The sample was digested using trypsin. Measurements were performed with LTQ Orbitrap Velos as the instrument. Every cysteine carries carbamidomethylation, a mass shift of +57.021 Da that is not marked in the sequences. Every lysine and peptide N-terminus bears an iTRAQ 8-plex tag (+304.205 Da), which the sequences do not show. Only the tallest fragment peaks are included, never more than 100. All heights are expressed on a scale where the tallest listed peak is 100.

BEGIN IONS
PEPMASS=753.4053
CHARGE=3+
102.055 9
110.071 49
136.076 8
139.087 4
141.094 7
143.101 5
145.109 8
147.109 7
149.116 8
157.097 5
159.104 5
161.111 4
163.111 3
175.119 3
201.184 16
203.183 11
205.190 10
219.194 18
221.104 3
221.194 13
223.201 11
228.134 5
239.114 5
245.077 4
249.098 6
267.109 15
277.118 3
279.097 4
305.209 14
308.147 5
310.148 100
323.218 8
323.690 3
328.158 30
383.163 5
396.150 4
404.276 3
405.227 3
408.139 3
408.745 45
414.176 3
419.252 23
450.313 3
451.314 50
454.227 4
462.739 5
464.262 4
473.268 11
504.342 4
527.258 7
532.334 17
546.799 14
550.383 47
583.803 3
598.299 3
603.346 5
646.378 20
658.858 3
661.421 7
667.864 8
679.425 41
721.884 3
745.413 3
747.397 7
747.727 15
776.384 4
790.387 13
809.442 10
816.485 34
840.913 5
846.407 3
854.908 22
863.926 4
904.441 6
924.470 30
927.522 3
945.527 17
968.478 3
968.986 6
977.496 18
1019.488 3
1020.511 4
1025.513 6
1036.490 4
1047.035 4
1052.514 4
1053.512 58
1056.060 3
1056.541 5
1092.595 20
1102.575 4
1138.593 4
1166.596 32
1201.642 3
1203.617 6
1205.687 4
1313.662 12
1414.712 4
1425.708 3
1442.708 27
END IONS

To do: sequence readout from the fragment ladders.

For precursor m/z 753.4053 and charge 3+: neutral mass 2257.194 Da.

For the y series, read from the C-terminus and start from water plus a proton (19.018):
y1 451.314: +432.296 = K(+304.21)
y2 550.383: +99.069 = V
y3 679.425: +129.042 = E
y4 816.485: +137.060 = H
y5 945.527: +129.042 = E
y6 1092.595: +147.068 = F
y7 1205.687: +113.092 = L/I
Difference between MH+ and the last y ion: 1052.51 = residues left unassigned

b-ion ladder, read starting at the N-terminus, from a single proton (1.007):
b1 419.252: +418.245 = N with the terminal +304.21
b2 532.334: +113.082 = L/I
b3 646.378: +114.044 = N
b4 809.442: +163.064 = Y
b5 924.470: +115.028 = D
b6 1053.512: +129.042 = E
b7 1166.596: +113.084 = L/I
b8 1313.662: +147.066 = F
b9 1442.708: +129.046 = E

The match is the peptide NLNYDEIFEHEVK. Its calculated mass is 2257.184 Da. Note that the steps do not separate L from I.

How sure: 99%
Identified fragments:
451.314	y(1)
550.383	y(2)
679.425	y(3)
816.485	y(4)
408.745	y(4)++
945.527	y(5)
473.268	y(5)++
1092.595	y(6)
546.799	y(6)++
1205.687	y(7)
603.346	y(7)++
667.864	y(8)++
863.926	y(11)++
419.252	b(1)
532.334	b(2)
646.378	b(3)
809.442	b(4)
924.470	b(5)
1053.512	b(6)
1166.596	b(7)
1313.662	b(8)
1442.708	b(9)
790.387	b(10)++
854.908	b(11)++
904.441	b(12)++
661.421	y(3)-H2O
927.522	y(5)-H2O
464.262	y(5)-H2O++
658.858	y(8)-H2O++
1036.490	b(6)-NH3
504.342	a(2)
1025.513	a(6)
1138.593	a(7)
1414.712	a(9)
747.397	p-H2O+++
747.727	p-NH3+++
228.134	internal LN
239.114	internal EH-CO
245.077	internal DE
249.098	internal EH-H2O
267.109	internal EH
277.118	internal FE
279.097	internal YD
396.150	internal EHE
408.139	internal YDE
414.176	internal FEH
527.258	internal IFEH
102.055	imm E
110.071	imm H
136.076	imm Y
305.209	cleaved tag